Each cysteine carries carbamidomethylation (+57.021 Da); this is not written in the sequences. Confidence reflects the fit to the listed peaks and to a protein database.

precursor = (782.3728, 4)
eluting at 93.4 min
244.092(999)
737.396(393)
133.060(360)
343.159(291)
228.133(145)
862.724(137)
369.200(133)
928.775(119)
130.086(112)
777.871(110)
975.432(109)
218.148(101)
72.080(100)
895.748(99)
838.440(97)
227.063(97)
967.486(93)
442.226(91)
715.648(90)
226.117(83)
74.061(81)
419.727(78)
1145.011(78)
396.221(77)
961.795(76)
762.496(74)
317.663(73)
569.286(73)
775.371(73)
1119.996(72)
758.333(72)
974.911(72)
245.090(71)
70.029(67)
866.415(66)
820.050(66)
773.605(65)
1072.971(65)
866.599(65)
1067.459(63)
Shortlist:
* DQVVVQIEAPGLEGTVGAQDDETPQFFAK and a calcium ion in place of two protons (+37.947 Da), position not fixed by the fragments [low, 40%]
Neutral mass: 3125.462 Da
Peak labels: immonium V = 72.080; y1²⁺ = 74.061; y1-NH3 = 130.086; y2 = 218.148; int PQ = 226.117; b2-NH3 = 227.063; int QV = 228.133; b2 = 244.092; b3 = 343.159; y6²⁺ = 369.200; y7²⁺ = 419.727; b4 = 442.226; y6 = 737.396; precursor-H2O⁴⁺ = 777.871; y7 = 838.440; y8 = 967.486; y20²⁺ = 1072.971

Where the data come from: The biological material was derived from Haloferax mediterranei ATCC 33500. The sample: strain: R-4 (ATCC 33500); material: membrane fraction (detergent micelles); genotype: wild type; treatment: anaerobic with 50 mM nitrate (denitrifying); time: 6 days anaerobic incubation; medium: 20% salt water with 0.5% yeast extract; extract: Triton X-100 solubilised membrane proteins; method: reversed-phase peptide LC, positive ESI QTOF, Auto MS/MS. The protease here was trypsin. How were the ions fragmented? By CID.